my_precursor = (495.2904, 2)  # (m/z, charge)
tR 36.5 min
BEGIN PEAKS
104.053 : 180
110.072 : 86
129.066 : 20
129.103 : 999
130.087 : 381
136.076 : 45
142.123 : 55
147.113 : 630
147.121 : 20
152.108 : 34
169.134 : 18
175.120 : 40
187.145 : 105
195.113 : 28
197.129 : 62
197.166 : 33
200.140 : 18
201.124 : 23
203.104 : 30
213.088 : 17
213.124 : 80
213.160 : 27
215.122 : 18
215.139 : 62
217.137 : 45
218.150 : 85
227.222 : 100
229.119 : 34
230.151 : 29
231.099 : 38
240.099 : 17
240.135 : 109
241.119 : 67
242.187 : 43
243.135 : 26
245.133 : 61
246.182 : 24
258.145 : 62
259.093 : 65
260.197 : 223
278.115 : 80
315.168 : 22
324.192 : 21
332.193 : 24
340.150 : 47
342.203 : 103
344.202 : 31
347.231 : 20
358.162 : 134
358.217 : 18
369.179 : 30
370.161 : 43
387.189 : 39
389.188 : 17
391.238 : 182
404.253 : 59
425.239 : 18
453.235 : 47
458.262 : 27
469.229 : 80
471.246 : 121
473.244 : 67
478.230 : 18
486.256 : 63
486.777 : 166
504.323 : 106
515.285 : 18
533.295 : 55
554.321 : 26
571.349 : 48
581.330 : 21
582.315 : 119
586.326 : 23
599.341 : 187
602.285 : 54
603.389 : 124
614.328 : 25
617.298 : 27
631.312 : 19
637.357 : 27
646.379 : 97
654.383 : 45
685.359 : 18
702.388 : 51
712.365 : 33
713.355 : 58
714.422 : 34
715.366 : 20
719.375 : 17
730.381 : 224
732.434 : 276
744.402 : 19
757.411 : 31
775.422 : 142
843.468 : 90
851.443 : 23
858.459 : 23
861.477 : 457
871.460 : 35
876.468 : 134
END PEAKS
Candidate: KEEVLMLK
How sure: 0.99
Close rivals: none
Modified residues: none; Theoretical neutral mass: 988.5627 Da; Mass error: +3.6 ppm; Intensity explained: 73%; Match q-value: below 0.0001; Measured neutral mass: 988.566 Da; Stretches of unproven order: none
Assigned peaks: 147.113: y1 +K; 260.197: y2 +L; 391.238: y3 +M; 504.323: y4 +L; 603.389: y5 +V; 732.434: y6 +E; 861.477: y7 +E; 258.145: b2 +KE; 387.189: b3 +E; 486.256: b4 +V; 599.341: b5 +L; 730.381: b6 +M; 843.468: b7 +L; 129.103: y1-18; 130.087: y1-17; 242.187: y2-18; 714.422: y6-18; 240.135: b2-18; 241.119: b2-17; 369.179: b3-18; 370.161: b3-17; 469.229: b4-17; 581.330: b5-18; 582.315: b5-17; 712.365: b6-18; 713.355: b6-17; 230.151: a2; 458.262: a4; 571.349: a5; 702.388: a6; 486.777: precursor-17^2; 201.124: EV-28 internal; 213.160: VL internal; 217.137: LM-28 internal; 229.119: EV internal; 231.099: EE-28 internal; 245.133: LM internal; 259.093: EE internal; 324.192: EVL-18 internal; 340.150: EEV-18 internal; 342.203: EVL internal; 344.202: VLM internal; 358.162: EEV internal; 358.217: LML internal; 471.246: EEVL internal; 473.244: EVLM internal; 104.053: Imm-M

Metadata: The specimen is from Danio rerio. Proteolysis was carried out with trypsin. Fragmentation type: HCD.